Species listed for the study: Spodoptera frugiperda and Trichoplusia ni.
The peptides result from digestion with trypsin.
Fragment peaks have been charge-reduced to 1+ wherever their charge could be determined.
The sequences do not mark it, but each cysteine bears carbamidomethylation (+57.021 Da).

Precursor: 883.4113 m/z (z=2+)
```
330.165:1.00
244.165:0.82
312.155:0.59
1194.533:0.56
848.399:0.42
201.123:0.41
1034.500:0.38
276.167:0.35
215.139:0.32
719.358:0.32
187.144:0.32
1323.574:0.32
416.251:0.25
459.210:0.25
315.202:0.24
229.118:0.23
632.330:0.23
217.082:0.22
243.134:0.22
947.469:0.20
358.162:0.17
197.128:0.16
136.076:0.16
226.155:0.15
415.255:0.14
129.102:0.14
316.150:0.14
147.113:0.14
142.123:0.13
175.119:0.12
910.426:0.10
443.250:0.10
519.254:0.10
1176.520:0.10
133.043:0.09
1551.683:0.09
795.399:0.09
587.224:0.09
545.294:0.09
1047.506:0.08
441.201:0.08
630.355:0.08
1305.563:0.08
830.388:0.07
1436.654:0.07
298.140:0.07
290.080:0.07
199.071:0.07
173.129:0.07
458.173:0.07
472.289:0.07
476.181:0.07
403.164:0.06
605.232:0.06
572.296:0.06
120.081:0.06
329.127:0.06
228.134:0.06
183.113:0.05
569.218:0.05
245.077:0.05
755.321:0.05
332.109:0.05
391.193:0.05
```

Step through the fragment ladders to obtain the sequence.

Precursor m/z 883.4113 at 2+ works out to 1764.808 Da neutral mass.

y ladder, starting at 19.018 for water plus a proton, read from the C-terminus:
y1 147.113: +128.095 = K
y2 244.165: +97.052 = P
y3 315.202: +71.037 = A
y4 416.251: +101.049 = T
y5 545.294: +129.043 = E
y6 632.330: +87.036 = S
y7 719.358: +87.028 = S
y8 848.399: +129.041 = E
y9 947.469: +99.070 = V
y10 1034.500: +87.031 = S
y11 1194.533: +160.033 = C(+57.02)
y12 1323.574: +129.041 = E
y13 1436.654: +113.080 = L/I
y14 1551.683: +115.029 = D
From the final y ion to the full peptide (MH+): 214.13 = a mass that would fit L/I + T

The b ladder begins at 1.007 (a proton) and is read from the N-terminus:
b2 215.139: +214.132 = a mass that would fit L/I + T
b3 330.165: +115.026 = D
b4 443.250: +113.085 = L/I
b5 572.296: +129.046 = E

Together the steps give [214.132]DLECSVESSETAPK, with each open stretch written as its mass. Read L as L or I.

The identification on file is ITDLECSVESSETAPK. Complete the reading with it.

214.132 = IT (calculated 214.132)
Its calculated mass is 1764.809 Da, and the precursor gives 1764.808.

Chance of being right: 99%
Explained peaks: y1-H2O+ = 129.102, immonium C(cam) = 133.043, y1+ = 147.113, a2+ = 187.144, b2-H2O+ = 197.128, int(TD-H2O) = 199.071, int(DL-CO) = 201.123, b2+ = 215.139, int(TD) = 217.082, y2-H2O+ = 226.155, int(DL) = 229.118, int(LE) = 243.134, y2+ = 244.165, int(EC) = 290.080, int(SVE-H2O) = 298.140, b3-H2O+ = 312.155, y3+ = 315.202, int(SVE) = 316.150, b3+ = 330.165, int(DLE) = 358.162, int(LEC) = 403.164, a4+ = 415.255, y4+ = 416.251, b4+ = 443.250, int(TDLE) = 459.210, int(ECSV) = 476.181, y5+ = 545.294, b5+ = 572.296, y6+ = 632.330, y7+ = 719.358, y8-H2O+ = 830.388, y8+ = 848.399, y9+ = 947.469, y10+ = 1034.500, y11-H2O+ = 1176.520, y11+ = 1194.533, y12-H2O+ = 1305.563, y12+ = 1323.574, y13+ = 1436.654, y14+ = 1551.683